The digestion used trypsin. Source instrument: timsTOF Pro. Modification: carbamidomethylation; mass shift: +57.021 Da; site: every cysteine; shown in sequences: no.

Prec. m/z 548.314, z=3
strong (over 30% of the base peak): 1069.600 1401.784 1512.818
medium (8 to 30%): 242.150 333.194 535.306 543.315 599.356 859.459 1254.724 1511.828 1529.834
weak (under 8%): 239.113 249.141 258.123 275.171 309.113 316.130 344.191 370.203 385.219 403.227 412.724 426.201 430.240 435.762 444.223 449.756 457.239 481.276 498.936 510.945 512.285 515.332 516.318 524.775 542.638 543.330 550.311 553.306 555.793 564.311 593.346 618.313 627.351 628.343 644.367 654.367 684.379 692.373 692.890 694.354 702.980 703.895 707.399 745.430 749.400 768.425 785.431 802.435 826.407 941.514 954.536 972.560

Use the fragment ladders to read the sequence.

Since the precursor at m/z 548.314 has charge 3+, its neutral mass is 1641.920 Da.

Start at 19.018 (water plus a proton) and follow the y series from the C-terminus:
y2 275.171: +256.153 = maybe K + Q; order not shown
y3 403.227: +128.056 = Q
y4 516.318: +113.091 = L/I
y5 644.367: +128.049 = Q
y6 745.430: +101.063 = T
y7 802.435: +57.005 = G
y8 859.459: +57.024 = G
y9 972.560: +113.101 = L/I
y10 1069.600: +97.040 = P
y12 1254.724: +185.124 = maybe G + K; order not shown
y13 1401.784: +147.060 = F
y14 1529.834: +128.050 = Q
Last y ion to MH+: 113.09 = L/I

Together the steps give LQF<gap 185.124>PLGGTQLQ<gap 256.153>, with each open stretch written as its mass. L is written for L/I.

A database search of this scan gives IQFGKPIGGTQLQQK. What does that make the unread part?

GK accounts for the 185.124 gap (calc. 185.116).
QK accounts for the 256.153 gap (calc. 256.154).
Its calculated mass is 1641.920 Da, and the precursor gives 1641.920.

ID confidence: high, 99%
Annotated peaks: 242.150 = b2 | 275.171 = y2 | 333.194 = int. FGK | 385.219 = y3-H2O | 403.227 = y3 | 430.240 = y8++ | 449.756 = b9++ | 516.318 = y4 | 535.306 = y10++ | 542.638 = prec-NH3+++ | 555.793 = b11-NH3++ | 564.311 = b11++ | 599.356 = y11++ | 627.351 = y5-NH3 | 644.367 = y5 | 654.367 = b6-NH3 | 692.890 = y13-NH3++ | 745.430 = y6 | 785.431 = y7-NH3 | 802.435 = y7 | 859.459 = y8 | 954.536 = y9-H2O | 972.560 = y9 | 1069.600 = y10 | 1254.724 = y12 | 1401.784 = y13 | 1511.828 = y14-H2O | 1512.818 = y14-NH3 | 1529.834 = y14